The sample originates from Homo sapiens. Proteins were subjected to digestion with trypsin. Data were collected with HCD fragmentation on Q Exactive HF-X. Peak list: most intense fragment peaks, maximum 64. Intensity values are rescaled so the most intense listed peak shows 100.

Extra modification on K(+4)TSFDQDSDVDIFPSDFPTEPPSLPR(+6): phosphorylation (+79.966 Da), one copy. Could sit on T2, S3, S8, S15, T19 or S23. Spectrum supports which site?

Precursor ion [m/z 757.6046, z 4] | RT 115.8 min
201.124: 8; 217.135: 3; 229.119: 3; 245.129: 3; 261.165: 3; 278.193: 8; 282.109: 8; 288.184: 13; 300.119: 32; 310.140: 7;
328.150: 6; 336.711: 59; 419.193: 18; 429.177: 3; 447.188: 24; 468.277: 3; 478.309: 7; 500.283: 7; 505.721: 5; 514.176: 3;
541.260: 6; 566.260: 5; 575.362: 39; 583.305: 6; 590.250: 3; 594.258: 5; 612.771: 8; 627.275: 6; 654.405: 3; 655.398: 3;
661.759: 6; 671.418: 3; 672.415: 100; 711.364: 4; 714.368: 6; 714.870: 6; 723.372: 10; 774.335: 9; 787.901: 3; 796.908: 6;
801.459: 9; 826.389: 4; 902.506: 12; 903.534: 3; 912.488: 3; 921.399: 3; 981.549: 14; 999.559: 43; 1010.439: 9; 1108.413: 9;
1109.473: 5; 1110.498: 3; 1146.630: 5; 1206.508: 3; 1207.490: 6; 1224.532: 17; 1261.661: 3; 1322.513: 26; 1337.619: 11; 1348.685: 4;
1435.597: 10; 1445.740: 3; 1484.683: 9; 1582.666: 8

A fit to b5 at 583.305, b6 at 711.364 and b7 at 826.389 is obtained with S8 and not with S3. With the modification on S8 there is a fit to b5 at 583.305, b6 at 711.364 and b7 at 826.389; with it on T2 there is not. Ion(s) y13 2+ at 723.372, b11 at 1322.513 and b12 at 1435.597: match for S8, no match for S15. Localized to S8: K(+4)TSFDQDS(ph)DVDIFPSDFPTEPPSLPR(+6).

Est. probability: 0.99
What each peak is: 201.124 -> int. SL, 217.135 -> int. FP-CO, 229.119 -> int. DI, 245.129 -> int. FP, 261.165 -> y2-NH3, 278.193 -> y2, 282.109 -> int. PSD-H2O, 288.184 -> y5 2+, 300.119 -> int. PSD, 310.140 -> int. PTE-H2O, 328.150 -> int. PTE, 336.711 -> y6 2+, 447.188 -> int. FPSD, 468.277 -> b4, 478.309 -> y4, 500.283 -> y9 2+, 505.721 -> b9-H3PO4 2+, 575.362 -> y5, 583.305 -> b5, 612.771 -> b11-H3PO4 2+, 654.405 -> y6-H2O, 661.759 -> b11 2+, 672.415 -> y6, 711.364 -> b6, 714.368 -> y13-H2O 2+, 714.870 -> y13-H2O 2+ isotope, 723.372 -> y13 2+, 787.901 -> y14-H2O 2+, 796.908 -> y14 2+, 801.459 -> y7, 826.389 -> b7, 902.506 -> y8, 981.549 -> y9-H2O, 999.559 -> y9, 1010.439 -> b9-H3PO4, 1108.413 -> b9, 1146.630 -> y10, 1207.490 -> b10, 1224.532 -> b11-H3PO4, 1261.661 -> y11, 1322.513 -> b11, 1337.619 -> b12-H3PO4, 1348.685 -> y12, 1435.597 -> b12, 1445.740 -> y13, 1484.683 -> b13-H3PO4, 1582.666 -> b13